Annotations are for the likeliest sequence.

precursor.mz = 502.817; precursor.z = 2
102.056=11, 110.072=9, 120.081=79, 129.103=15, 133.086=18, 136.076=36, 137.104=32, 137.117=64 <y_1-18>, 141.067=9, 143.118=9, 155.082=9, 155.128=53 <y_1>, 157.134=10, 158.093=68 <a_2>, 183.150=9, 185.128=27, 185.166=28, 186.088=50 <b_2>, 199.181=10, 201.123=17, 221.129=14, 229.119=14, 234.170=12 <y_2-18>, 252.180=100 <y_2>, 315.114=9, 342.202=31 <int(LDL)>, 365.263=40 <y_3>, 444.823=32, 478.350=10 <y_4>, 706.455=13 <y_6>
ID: NALDLLLPK[+8.0142] [99%]
Modifications: a heavy SILAC label on K9
Theoretical neutral mass: 1003.6157 Da
Intensity explained: 52%
Bond coverage: 6 of 8
Source protein: Adenylosuccinate lyase (ADSL, P30566)
Stretches of unproven order: N1-A2, D4-L5

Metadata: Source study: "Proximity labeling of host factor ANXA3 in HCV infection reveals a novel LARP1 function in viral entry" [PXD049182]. SILAC-labeled Huh7.5 cells, biotin labeling, streptavidin pull-down of mixed light/heavy lysates, SDS-PAGE and in-gel trypsin digestion; nanoAcquity C18 60 min gradient, Q Exactive DDA top15 HCD. Recorded for this sample: organism: Homo sapiens; hepatitis C virus; strain: Huh7.5; material: cell lysate streptavidin pull-down; extract: biotinylated proteins, streptavidin enrichment, in-gel trypsin digest. Digested with trypsin. Data were collected with HCD fragmentation on Q Exactive.